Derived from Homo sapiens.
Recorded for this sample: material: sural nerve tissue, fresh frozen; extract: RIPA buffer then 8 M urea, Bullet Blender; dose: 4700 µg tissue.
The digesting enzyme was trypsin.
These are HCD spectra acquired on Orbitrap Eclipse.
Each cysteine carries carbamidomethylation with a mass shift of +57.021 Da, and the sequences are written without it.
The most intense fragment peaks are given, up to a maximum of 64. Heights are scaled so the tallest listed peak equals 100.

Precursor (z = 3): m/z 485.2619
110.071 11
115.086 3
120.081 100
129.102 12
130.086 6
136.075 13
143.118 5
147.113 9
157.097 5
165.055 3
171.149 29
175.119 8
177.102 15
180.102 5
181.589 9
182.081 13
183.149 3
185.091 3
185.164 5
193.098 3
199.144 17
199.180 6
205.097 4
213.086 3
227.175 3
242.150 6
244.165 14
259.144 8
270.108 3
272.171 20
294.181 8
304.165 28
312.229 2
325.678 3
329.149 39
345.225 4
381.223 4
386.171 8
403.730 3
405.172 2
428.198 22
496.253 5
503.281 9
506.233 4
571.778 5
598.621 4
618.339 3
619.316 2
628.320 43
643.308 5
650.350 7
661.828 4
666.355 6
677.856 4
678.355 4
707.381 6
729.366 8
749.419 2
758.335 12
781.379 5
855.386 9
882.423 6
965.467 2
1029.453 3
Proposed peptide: VVLLM(ox)TDGIDHPK 99%
Modifications: oxidation on M5 | Chemical formula: C64H108N16O20S | Calculated mass: 1452.7647 Da | Matched intensity: 31% | Bond coverage: 11 of 12 | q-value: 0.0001 | Protein's organism: Homo sapiens | Observed mass: 1452.764 Da | Residues the ladder does not order: G8-I9
Peak identities:
y(1)	147.113
y(2)	244.165
y(3)	381.223
y(4)	496.253
y(6)	666.355
y(7)	781.379
y(8)	882.423
y(9)	1029.453
y(10)(2+)	571.778
y(11)(2+)	628.320
y(12)(2+)	677.856
b(2)	199.144
b(3)	312.229
y(1)-18	129.102
y(1)-17	130.086
y(9)-64	965.467
y(9)-18(2+)	506.233
y(11)-18(2+)	619.316
a(2)	171.149
imm. H	110.071
y(12)(2+) iso1	678.355